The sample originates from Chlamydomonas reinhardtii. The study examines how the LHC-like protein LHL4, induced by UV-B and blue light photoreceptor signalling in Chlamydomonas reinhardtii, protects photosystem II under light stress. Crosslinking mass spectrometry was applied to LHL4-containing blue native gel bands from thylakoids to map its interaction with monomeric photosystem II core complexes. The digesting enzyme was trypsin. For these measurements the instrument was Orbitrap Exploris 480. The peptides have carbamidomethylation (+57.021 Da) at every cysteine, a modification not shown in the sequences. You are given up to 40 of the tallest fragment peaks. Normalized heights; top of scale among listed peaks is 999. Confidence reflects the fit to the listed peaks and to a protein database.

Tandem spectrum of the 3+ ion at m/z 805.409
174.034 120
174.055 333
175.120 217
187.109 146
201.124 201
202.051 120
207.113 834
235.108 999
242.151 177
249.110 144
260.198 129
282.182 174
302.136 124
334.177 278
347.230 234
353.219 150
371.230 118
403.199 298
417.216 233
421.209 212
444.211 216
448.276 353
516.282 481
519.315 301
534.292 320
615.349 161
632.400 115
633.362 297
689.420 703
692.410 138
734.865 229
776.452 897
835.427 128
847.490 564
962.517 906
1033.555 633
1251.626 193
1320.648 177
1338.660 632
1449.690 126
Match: AYVSLVSDLQSW[+31.9898]ADASGLATSLK
Conf.: probable
Close rivals: none
PTMs: dioxidation on W12
Calculated mass: 2413.2013 Da
Explained intensity: 85%
Backbone bonds with an ion: 18 of 22
Protein: Maintenance of Photosystem II under High light 2 C-terminal domain-containing protein (CHLRE_06g256250v5, A8HY43)
Measured neutral mass: 2413.205 Da
Order not fixed by the main ion series: A1-Y2, S7-D8, L9-Q10, L22-K23
Matched peaks: 187.109 -> int VS | 201.124 -> int SL | 207.113 -> a2 | 235.108 -> b2 | 242.151 -> int LQ | 260.198 -> y2 | 302.136 -> int VSD | 334.177 -> b3 | 347.230 -> y3 | 403.199 -> b4-18 | 421.209 -> b4 | 444.211 -> int SDLQ | 448.276 -> y4 | 516.282 -> b5-18 | 519.315 -> y5 | 534.292 -> b5 | 615.349 -> b6-18 | 632.400 -> y6 | 633.362 -> b6 | 689.420 -> y7 | 776.452 -> y8 | 835.427 -> b8 | 847.490 -> y9 | 962.517 -> y10 | 1033.555 -> y11 | 1251.626 -> y12 | 1320.648 -> y13-18 | 1338.660 -> y13 | 1449.690 -> y14-17